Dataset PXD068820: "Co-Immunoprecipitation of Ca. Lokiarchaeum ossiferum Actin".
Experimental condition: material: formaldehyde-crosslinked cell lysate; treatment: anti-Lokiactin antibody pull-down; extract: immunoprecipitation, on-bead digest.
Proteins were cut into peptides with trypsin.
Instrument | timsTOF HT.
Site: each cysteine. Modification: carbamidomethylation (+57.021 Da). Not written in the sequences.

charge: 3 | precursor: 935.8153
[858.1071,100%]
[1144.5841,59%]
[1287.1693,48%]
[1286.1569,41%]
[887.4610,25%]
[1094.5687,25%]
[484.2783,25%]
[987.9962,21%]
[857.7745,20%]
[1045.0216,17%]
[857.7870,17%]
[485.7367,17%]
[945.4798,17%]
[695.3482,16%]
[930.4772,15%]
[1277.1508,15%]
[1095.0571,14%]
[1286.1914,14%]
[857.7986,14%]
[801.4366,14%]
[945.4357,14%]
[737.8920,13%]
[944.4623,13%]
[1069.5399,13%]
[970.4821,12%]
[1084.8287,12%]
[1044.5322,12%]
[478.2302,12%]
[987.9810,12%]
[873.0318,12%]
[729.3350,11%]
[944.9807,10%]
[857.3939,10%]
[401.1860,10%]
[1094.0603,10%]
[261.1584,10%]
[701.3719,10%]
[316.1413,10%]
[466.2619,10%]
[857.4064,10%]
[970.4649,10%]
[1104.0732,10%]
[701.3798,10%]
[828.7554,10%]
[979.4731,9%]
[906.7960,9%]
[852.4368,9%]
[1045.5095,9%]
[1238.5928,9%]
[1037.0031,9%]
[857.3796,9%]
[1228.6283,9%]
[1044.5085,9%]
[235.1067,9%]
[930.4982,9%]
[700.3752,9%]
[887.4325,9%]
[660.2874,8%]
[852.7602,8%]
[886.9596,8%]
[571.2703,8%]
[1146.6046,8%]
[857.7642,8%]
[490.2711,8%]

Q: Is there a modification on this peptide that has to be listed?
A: No modification to report.

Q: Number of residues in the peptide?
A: Peptide length = 25 residues.

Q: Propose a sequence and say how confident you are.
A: SFPSVTVISDPSKYDIVLQEMHANK, confident

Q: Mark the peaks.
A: b2 (235.1067) | y2 (261.1584) | b4-H2O (401.1860) | PSVTV internal (484.2783) | y8²⁺ (485.7367) | b7-H2O (700.3752) | y6 (729.3350) | y7 (857.3939) | y23³⁺ (857.7745) | y15²⁺ (886.9596) | y24³⁺ (906.7960) | y16²⁺ (944.4623) | y8 (970.4821) | y17-NH3²⁺ (979.4731) | y17²⁺ (987.9810) | y18²⁺ (1044.5322) | y9 (1069.5399) | y19²⁺ (1094.0603) | b20-H2O²⁺ (1094.5687) | b20-NH3²⁺ (1095.0571) | y20²⁺ (1144.5841) | b22-H2O²⁺ (1228.6283) | y23-H2O²⁺ (1277.1508) | y23²⁺ (1286.1569)